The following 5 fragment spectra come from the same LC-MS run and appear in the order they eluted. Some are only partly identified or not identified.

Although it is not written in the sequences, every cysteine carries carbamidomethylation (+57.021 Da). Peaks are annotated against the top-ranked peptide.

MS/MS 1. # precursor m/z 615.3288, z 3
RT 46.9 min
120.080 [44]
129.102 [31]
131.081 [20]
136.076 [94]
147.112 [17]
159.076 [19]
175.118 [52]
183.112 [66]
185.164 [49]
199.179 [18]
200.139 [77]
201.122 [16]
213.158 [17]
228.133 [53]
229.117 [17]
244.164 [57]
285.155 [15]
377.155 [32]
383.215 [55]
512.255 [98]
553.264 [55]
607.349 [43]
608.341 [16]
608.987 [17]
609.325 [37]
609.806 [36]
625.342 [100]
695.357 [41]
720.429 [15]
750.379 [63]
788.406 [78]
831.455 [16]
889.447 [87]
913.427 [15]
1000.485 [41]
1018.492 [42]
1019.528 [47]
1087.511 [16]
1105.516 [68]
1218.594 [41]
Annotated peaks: 136.076 is imm. Y, 175.118 is y1, 183.112 is int LS-H2O, 200.139 is a2, 201.122 is int LS, 228.133 is b2, 285.155 is int VQG, 383.215 is y3, 512.255 is y4, 553.264 is y9 2+, 607.349 is b6-H2O, 608.341 is b6-NH3, 608.987 is parent-H2O 3+, 609.325 is parent-H2O 3+ M+1, 609.806 is y10 2+, 625.342 is y5, 720.429 is b7-H2O, 750.379 is y13-NH3 2+, 788.406 is y6, 889.447 is y7, 1000.485 is y8-H2O, 1018.492 is y8, 1087.511 is y9-H2O, 1105.516 is y9, 1218.594 is y10
Proposed peptides: {"QVVQGLLSETYLEAHR with an M+1 precursor": "very likely"}
Bond coverage: 10 of 15; Protein's organism: Homo sapiens; Neutral mass: 1842.965 Da (M+1 peak); Order not fixed by the main ion series: Q1-V2, V3-L6, A14-H15

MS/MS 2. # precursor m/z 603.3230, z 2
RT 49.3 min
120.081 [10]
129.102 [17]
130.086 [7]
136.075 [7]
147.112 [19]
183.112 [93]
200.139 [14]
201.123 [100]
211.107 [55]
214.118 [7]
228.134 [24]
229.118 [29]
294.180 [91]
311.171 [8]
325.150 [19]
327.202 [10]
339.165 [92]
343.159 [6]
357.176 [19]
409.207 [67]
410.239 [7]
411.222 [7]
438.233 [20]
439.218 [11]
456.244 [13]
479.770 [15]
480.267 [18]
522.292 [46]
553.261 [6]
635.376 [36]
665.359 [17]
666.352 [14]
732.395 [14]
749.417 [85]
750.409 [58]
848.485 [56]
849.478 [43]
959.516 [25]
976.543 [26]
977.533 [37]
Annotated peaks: 120.081 is imm. F, 129.102 is y1-H2O, 130.086 is y1-NH3, 147.112 is y1, 200.139 is int VQ-CO, 201.123 is a2, 211.107 is b2-H2O, 228.134 is int VQ, 229.118 is b2, 294.180 is y2, 327.202 is int VQV, 339.165 is b3-H2O, 343.159 is int QVN[Deamidated], 357.176 is b3, 409.207 is y3, 438.233 is b4-H2O, 439.218 is b4-NH3, 456.244 is b4, 480.267 is y8-H2O 2+, 522.292 is y4, 553.261 is b5-H2O, 635.376 is y5, 732.395 is y6-H2O, 849.478 is y7, 959.516 is y8-H2O, 977.533 is y8
Proposed peptides: {"EVQVN[Deamidated]LIDFK": "likely", "EVQVNLIDFK with an M+1 precursor": "long shot"}
The 1 Da shift has two readings: isotope or deamidation.
Protein's organism: Homo sapiens; Neutral mass: 1204.631 Da

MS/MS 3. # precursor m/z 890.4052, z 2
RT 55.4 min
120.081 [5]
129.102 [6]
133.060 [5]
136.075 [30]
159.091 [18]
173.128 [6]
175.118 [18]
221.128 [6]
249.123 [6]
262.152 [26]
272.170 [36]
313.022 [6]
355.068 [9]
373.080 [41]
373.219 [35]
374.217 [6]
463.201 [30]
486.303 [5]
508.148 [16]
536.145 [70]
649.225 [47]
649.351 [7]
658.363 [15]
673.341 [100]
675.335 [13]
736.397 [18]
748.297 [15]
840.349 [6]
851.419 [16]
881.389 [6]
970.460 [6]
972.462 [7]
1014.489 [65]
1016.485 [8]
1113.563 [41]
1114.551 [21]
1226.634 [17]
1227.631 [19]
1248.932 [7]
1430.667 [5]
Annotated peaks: 136.075 is imm. Y, 175.118 is y1, 272.170 is y2, 373.080 is b3-NH3, 373.219 is y3, 486.303 is y4, 536.145 is b4-NH3, 649.225 is b5-NH3, 736.397 is y6, 748.297 is b6-NH3, 851.419 is y7, 881.389 is parent-NH3 2+, 1014.489 is y8, 1113.563 is y9, 1226.634 is y10, 1227.631 is y10 M+1
Proposed peptides: {"CNDYLVYDSYLTPR with an M+1 precursor": "very likely"}
Bond coverage: 9 of 13; Protein's organism: Homo sapiens; Neutral mass: 1778.796 Da (M+1 peak); Order not fixed by the main ion series: C1-Y4, S9-Y10

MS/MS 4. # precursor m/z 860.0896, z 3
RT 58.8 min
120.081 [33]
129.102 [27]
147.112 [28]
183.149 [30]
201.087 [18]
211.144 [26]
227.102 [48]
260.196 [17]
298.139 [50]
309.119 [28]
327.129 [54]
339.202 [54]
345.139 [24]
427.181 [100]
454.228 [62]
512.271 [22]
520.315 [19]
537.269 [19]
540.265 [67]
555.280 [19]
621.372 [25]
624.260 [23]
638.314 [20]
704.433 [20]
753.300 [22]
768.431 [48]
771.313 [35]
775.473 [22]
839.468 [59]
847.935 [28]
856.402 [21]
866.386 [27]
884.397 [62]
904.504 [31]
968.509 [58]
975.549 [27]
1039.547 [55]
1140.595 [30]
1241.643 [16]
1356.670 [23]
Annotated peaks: 120.081 is imm. F, 129.102 is y1-H2O, 147.112 is y1, 183.149 is int IP-CO, 201.087 is int EA, 211.144 is int IP, 227.102 is int PE, 260.196 is y2, 298.139 is int PEA, 327.129 is b3-H2O, 339.202 is int PLQ, 345.139 is b3, 427.181 is int PEAE, 454.228 is int PLQD, 520.315 is y4, 540.265 is int PEAEI, 555.280 is int PLQDT, 624.260 is b6-H2O, 704.433 is y6-CH4SO, 753.300 is b7-H2O, 768.431 is y6, 771.313 is b7, 775.473 is y7-CH4SO, 839.468 is y7, 847.935 is y15 2+, 856.402 is a8, 866.386 is b8-H2O, 884.397 is b8, 968.509 is y8, 975.549 is y9-CH4SO, 1039.547 is y9, 1140.595 is y10, 1241.643 is y11, 1356.670 is y12
Proposed peptides: {"ESQPEAEIPLQDTTAEAFTM[Oxidation]LLK": "near certain"}
Precursor error: -1.9 ppm; Bond coverage: 13 of 22; Protein's organism: Homo sapiens; Neutral mass: 2577.247 Da; Order not fixed by the main ion series: E1-Q3, P4-E7, P9-Q11, F18-T19, M20-L21

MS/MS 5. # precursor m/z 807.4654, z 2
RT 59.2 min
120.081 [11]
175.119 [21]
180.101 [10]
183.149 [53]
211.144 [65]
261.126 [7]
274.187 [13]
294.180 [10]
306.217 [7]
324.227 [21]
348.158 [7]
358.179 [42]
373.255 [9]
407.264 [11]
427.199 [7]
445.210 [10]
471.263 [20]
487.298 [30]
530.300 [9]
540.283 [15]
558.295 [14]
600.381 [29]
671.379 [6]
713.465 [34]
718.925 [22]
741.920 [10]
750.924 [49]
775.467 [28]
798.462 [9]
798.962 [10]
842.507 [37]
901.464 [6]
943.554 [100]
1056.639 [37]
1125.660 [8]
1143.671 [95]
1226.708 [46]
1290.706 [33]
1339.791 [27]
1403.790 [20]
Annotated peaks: 175.119 is y1, 183.149 is a2, 211.144 is b2, 261.126 is int LM[Oxidation], 274.187 is y2, 306.217 is b3-H2O, 324.227 is b3, 348.158 is int LM[Oxidation]S, 358.179 is int PLM[Oxidation], 373.255 is y3, 407.264 is b4-CH4SO, 445.210 is int PLM[Oxidation]S, 471.263 is b4, 487.298 is y4, 530.300 is a5, 540.283 is b5-H2O, 558.295 is b5, 600.381 is y5, 671.379 is b6, 713.465 is y6, 718.925 is y13-CH4SO 2+, 741.920 is y13-H2O 2+, 750.924 is y13 2+, 775.467 is parent-CH4SO 2+, 798.462 is parent-H2O 2+, 798.962 is parent-H2O 2+ M+1, 842.507 is y7, 901.464 is b8, 943.554 is y8, 1056.639 is y9, 1125.660 is y10-H2O, 1143.671 is y10, 1226.708 is y11-CH4SO, 1290.706 is y11, 1339.791 is y12-CH4SO, 1403.790 is y12
Proposed peptides: {"LPLM[Oxidation]SLTELLNVVR": "near certain"}
Precursor error: -3.7 ppm; Bond coverage: 13 of 13; Protein's organism: Homo sapiens; Neutral mass: 1612.916 Da; Order not fixed by the main ion series: none

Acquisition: The sample analysed here came from Homo sapiens. Proteins were digested with trypsin. Fragmentation = HCD.